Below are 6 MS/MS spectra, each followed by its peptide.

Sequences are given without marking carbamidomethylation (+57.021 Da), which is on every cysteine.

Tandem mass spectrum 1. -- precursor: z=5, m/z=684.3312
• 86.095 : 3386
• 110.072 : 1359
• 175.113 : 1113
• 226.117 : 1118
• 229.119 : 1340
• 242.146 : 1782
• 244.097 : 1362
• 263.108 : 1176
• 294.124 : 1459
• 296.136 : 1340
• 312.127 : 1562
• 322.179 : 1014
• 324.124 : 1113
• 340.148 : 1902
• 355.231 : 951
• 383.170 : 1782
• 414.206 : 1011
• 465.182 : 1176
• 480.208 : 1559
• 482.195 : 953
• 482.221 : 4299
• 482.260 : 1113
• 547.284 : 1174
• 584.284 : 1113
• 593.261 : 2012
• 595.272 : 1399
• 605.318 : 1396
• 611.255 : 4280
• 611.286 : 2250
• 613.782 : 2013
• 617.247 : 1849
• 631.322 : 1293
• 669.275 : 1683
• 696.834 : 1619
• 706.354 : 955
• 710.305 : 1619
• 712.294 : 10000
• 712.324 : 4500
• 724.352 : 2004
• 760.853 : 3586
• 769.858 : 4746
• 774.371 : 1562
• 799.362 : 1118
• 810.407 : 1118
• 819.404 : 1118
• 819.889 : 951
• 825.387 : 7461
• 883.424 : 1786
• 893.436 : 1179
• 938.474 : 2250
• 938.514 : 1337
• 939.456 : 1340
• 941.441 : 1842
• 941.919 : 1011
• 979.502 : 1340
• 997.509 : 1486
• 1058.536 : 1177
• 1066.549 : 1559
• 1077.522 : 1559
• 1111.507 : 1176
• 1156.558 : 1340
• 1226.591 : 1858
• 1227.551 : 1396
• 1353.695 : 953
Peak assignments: 482.221 y3 +CFR, 611.255 y4 +E, 712.294 y5 +T, 825.387 y6 +I, 938.474 y7 +L, 1066.549 y8 +Q, 1353.695 y11 +SSL, 312.127 b3 +SSH, 383.170 b4 +A, 611.286 b6 +VE, 724.352 b7 +L, 613.782 b11 2+, 769.858 b14 2+ +PSQ, 819.404 b15 2+ +V, 979.502 b27 3+, 465.182 y3-NH3, 294.124 b3-H2O, 593.261 b6-H2O, 706.354 b7-H2O, 760.853 b14-H2O 2+, 1111.507 b21-NH3 2+, 229.119 int(VE), 296.136 int(SHA), 86.095 imm L/I, 110.072 imm H
Best hit: SSHAVELACRDPSQVENLASSLQLITECFR
Probability: 90%
Could also be: none
Chemical formula: C143H233N43O50S2; Matched intensity: 54%; Cleavages seen: 14 of 29; From protein: Ataxin-10 (ATXN10, Q9UBB4)

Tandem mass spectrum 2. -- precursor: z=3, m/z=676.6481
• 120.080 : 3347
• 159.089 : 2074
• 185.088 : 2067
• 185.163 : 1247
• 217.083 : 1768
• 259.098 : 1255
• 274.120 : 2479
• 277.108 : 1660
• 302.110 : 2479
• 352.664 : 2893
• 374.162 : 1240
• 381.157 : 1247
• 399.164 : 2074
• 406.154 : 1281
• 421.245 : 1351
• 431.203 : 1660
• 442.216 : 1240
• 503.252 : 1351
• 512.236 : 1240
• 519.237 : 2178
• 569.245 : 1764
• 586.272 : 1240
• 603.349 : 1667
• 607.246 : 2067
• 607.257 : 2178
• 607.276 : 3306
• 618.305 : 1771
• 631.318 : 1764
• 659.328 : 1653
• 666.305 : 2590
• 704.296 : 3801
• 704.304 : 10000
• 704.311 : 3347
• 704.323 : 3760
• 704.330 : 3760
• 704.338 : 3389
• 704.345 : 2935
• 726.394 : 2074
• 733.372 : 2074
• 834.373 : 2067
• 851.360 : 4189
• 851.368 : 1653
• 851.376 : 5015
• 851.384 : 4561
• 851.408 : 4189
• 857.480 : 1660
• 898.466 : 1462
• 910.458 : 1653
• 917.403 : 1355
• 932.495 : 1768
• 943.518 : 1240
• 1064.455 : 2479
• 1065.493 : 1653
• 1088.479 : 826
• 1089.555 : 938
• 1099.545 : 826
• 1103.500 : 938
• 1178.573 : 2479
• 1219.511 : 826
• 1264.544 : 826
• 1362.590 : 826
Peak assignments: 607.276 y5, 704.323 y6 +P, 352.664 y6 2+, 851.384 y7 +F, 406.154 b3 +FEE, 519.237 b4 +L, 666.305 b5 +F, 1064.455 b8 +PDW, 374.162 y3-NH3, 834.373 y7-NH3, 399.164 int(PDW), 120.080 imm F, 159.089 imm W
Best hit: FEELFPDWIFPSESER
Probability: 90%
Could also be: none
Chemical formula: C96H130N20O29; Matched intensity: 25%; Cleavages seen: 7 of 15; From protein: Mitogen-activated protein kinase 9 (MAPK9, P45984)

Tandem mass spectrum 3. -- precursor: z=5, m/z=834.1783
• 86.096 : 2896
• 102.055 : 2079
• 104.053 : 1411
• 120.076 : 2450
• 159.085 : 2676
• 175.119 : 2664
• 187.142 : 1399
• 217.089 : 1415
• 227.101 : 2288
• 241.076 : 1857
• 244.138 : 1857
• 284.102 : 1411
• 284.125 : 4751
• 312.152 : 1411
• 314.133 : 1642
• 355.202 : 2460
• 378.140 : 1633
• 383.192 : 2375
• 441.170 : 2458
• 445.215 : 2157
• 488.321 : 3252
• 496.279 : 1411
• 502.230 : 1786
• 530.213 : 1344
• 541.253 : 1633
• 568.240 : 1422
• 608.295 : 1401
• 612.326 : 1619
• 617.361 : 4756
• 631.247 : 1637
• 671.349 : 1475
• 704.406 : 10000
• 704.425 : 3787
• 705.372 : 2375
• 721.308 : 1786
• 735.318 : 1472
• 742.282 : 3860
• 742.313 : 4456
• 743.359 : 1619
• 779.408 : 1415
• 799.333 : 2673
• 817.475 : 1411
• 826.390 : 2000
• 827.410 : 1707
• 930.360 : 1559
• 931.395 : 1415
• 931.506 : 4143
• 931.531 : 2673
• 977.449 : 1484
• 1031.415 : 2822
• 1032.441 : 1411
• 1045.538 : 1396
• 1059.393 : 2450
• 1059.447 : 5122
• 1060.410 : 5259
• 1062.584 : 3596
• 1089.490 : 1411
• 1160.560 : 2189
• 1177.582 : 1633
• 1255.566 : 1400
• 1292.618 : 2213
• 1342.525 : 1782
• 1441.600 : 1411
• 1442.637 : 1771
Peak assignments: 175.119 y1 +R, 488.321 y4 +SLL, 617.361 y5 +E, 704.406 y6 +S, 817.475 y7 +L, 931.531 y8 +N, 1177.582 y10 +DM, 1292.618 y11 +D, 244.138 b2 +SR, 742.313 b7, 799.333 b8 +G, 930.360 b9 +M, 530.213 b10 2+ +E, 1342.525 b13 +PEG, 1441.600 b14 +V, 721.308 b14 2+, 1045.538 y9-NH3, 1160.560 y10-NH3, 284.125 int(PEG), 383.192 int(PEGV), 496.279 int(PEGVI), 86.096 imm L/I, 102.055 imm E, 104.053 imm M
Best hit: SRDNGPDGMEPEGVIESNWNEIVDSFDDMNLSESLLR
Probability: 90%
Could also be: none
Chemical formula: C174H268N48O67S2; Matched intensity: 42%; Cleavages seen: 15 of 36; From protein: Eukaryotic initiation factor 4A-I (EIF4A1, P60842)

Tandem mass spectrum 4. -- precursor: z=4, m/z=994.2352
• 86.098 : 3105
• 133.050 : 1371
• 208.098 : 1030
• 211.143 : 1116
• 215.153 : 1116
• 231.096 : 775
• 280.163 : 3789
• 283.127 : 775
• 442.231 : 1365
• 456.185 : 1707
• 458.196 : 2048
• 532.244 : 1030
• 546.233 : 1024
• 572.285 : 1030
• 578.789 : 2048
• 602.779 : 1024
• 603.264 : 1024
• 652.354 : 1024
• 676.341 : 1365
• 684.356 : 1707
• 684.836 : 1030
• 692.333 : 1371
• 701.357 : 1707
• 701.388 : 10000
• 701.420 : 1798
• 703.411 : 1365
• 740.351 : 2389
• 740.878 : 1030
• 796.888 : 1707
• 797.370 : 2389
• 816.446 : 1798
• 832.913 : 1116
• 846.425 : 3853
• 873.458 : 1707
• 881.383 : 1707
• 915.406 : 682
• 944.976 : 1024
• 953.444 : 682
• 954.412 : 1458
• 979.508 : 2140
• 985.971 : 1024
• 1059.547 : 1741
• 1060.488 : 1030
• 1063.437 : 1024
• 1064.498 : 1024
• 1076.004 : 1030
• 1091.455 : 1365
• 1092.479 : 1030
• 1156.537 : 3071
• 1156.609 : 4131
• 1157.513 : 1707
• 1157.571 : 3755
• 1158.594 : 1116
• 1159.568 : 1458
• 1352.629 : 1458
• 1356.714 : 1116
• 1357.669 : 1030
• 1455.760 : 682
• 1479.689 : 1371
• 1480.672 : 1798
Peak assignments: 701.388 y6, 873.458 y8 +GD, 578.789 y10 2+ +PW, 1356.714 y12 +SL, 1455.760 y13 +V, 954.412 b8, 1091.455 b9 +H, 546.233 b9 2+, 602.779 b10 2+ +L, 1479.689 b12 +FQ, 740.351 b12 2+, 796.888 b13 2+ +I, 846.425 b14 2+ +V, 684.356 y6-NH3, 456.185 int(PWGD), 86.098 imm L/I
Best hit: LLDHCNSNHLFQIVPVTCPICVSLPWGDPSQITR
Probability: 90%
Could also be: none
Chemical formula: C175H273N49O51S3; Matched intensity: 35%; Cleavages seen: 11 of 33; From protein: E3 ubiquitin-protein ligase RNF138 (RNF138, Q8WVD3)

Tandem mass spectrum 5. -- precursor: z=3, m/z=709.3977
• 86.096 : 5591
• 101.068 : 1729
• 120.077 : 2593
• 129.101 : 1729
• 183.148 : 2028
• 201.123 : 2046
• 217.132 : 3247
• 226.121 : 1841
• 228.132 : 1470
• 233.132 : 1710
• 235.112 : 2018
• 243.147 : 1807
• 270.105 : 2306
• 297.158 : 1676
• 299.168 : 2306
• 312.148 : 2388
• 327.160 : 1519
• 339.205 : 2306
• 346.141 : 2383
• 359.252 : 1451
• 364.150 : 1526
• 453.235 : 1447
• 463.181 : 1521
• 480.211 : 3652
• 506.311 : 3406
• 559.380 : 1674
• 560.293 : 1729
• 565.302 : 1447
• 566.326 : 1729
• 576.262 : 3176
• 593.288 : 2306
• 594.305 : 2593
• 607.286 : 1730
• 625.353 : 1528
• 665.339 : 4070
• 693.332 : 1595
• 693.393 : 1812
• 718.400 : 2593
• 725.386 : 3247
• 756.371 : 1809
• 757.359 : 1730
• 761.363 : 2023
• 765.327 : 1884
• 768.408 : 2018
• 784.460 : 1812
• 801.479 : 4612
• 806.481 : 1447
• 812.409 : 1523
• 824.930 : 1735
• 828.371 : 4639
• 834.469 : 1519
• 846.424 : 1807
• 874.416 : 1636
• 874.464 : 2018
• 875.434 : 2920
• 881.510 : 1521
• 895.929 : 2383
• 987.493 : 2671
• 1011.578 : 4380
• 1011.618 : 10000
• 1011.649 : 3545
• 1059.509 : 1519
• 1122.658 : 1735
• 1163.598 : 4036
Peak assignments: 559.380 y5, 801.479 y7 +QN, 1011.618 y9 +PL, 506.311 y9 2+, 463.181 b4, 576.262 b5 +L, 874.416 b9, 129.101 y1-H2O, 784.460 y7-NH3, 1122.658 y10-NH3, 881.510 y17-NH3 2+, 625.353 b6-CH4SO, 233.132 a2, 228.132 int(GGI), 299.168 int(GIQ), 566.326 int(PLQNL), 86.096 imm L/I
Best hit: M(+15.99)ISDLIAGGIQPLQNLSVLK
Probability: 90%
Could also be: none
Chemical formula: C94H164N24O29S; Matched intensity: 31%; Cleavages seen: 6 of 19; From protein: Maleylacetoacetate isomerase (GSTZ1, O43708)

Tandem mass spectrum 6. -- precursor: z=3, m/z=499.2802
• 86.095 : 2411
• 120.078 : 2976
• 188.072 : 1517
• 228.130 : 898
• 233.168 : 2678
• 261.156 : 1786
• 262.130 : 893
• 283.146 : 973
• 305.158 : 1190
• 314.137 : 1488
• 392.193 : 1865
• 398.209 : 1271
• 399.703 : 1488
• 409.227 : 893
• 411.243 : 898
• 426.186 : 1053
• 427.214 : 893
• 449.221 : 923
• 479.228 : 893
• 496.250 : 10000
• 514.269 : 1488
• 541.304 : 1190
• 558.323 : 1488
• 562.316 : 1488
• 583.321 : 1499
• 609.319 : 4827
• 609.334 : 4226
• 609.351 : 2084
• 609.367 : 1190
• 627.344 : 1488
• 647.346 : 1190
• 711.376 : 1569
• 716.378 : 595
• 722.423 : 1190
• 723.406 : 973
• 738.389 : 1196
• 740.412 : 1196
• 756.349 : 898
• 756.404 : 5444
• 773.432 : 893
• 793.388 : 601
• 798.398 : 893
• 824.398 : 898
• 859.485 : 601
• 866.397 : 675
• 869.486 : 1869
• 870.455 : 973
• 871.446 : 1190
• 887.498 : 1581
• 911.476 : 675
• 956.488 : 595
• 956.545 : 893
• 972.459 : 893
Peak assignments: 496.250 y4, 609.334 y5 +L, 756.404 y6 +F, 869.486 y7 +I, 627.344 b6, 887.498 b8 +IF, 305.158 y2-NH3, 392.193 y3-NH3, 479.228 y4-NH3, 738.389 y6-H2O, 583.321 y10-H2O 2+, 647.346 y11-H2O 2+, 722.423 b7-H2O, 723.406 b7-NH3, 86.095 imm L/I
Best hit: IAQNLSIFLSSFR
Probability: 90%
Could also be: none
Chemical formula: C69H110N18O19; Matched intensity: 43%; Cleavages seen: 4 of 12; From protein: Protein diaphanous homolog 3 (DIAPH3, Q9NSV4)

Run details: Source species: Homo sapiens. Shotgun proteome profiling of a human induced pluripotent stem cell line using a long monolithic silica C18 column without prefractionation. Replicate injections were measured to build a protein database; no experimental comparison is designed. The peptides result from digestion with trypsin. Source instrument: TripleTOF 5600.